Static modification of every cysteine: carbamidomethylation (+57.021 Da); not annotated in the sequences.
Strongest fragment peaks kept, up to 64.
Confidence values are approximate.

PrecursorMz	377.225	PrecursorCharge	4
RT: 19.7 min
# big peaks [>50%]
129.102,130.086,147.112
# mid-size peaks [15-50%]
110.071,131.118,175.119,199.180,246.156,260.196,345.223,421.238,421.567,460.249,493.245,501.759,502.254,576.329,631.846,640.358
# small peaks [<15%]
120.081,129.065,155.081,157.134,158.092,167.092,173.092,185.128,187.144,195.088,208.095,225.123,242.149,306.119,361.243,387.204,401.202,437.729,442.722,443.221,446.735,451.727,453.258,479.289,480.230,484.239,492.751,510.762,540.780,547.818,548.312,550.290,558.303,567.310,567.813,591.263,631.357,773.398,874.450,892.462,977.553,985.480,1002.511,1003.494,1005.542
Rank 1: LLQGHERPITTIK
Probability: 0.99
PTMs: none
Chemical formula: C67H116N20O19
Calculated monoisotopic mass: 1504.8726 Da
Explained intensity: 46%
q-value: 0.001
Protein match: Serine-threonine kinase receptor-associated protein (PTTT1_LOCUS19441, A0A8J9SUN8)
Taxon: Phaeodactylum tricornutum
Neutral mass: 1504.871 Da
Residues the ladder does not order: E6-T10
Fragment assignments:
y1 147.11
y2 260.20
y3 361.24
y8^2 479.29
y9^2 547.82
y10^2 576.33
y11^2 640.36
y1-18 129.10
y1-17 130.09
y10-17^2 567.81
y11-18^2 631.36
y11-17^2 631.85
a2 199.18
int. GHER 480.23
imm H 110.07

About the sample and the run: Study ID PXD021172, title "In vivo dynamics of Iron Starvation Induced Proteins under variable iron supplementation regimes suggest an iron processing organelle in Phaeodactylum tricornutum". The sample was sourced from Phaeodactylum tricornutum. Sample details: material: cells. Peptides were generated by digestion with trypsin. The spectra were recorded on Q Exactive Plus.